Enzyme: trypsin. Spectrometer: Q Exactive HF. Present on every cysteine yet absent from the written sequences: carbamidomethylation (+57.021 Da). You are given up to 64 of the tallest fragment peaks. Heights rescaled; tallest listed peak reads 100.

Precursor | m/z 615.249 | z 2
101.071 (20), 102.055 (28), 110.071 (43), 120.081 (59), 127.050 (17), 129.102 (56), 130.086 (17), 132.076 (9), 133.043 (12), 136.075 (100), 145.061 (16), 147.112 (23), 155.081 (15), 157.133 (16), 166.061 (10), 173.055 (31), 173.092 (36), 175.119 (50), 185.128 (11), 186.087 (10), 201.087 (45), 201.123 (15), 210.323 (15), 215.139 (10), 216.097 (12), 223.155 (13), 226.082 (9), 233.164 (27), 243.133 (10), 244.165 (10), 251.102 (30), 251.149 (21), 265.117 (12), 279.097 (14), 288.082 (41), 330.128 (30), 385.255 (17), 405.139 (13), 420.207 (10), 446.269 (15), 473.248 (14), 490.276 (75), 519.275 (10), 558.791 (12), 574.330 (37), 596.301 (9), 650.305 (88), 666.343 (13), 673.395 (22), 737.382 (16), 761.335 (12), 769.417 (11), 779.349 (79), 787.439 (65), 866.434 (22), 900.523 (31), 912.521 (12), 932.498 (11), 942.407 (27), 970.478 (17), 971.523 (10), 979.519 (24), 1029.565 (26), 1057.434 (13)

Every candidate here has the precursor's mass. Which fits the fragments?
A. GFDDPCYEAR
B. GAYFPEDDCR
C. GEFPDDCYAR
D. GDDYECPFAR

Option D.

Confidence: very high
Interpreted peaks: [(102.055, "imm. E"), (120.081, "imm. F"), (133.043, "imm. C(cam)"), (136.075, "imm. Y"), (145.061, "a2"), (173.055, "b2"), (175.119, "y1"), (288.082, "b3"), (473.248, "y4-NH3"), (490.276, "y4"), (650.305, "y5"), (761.335, "y6-H2O"), (779.349, "y6"), (942.407, "y7"), (1057.434, "y8")]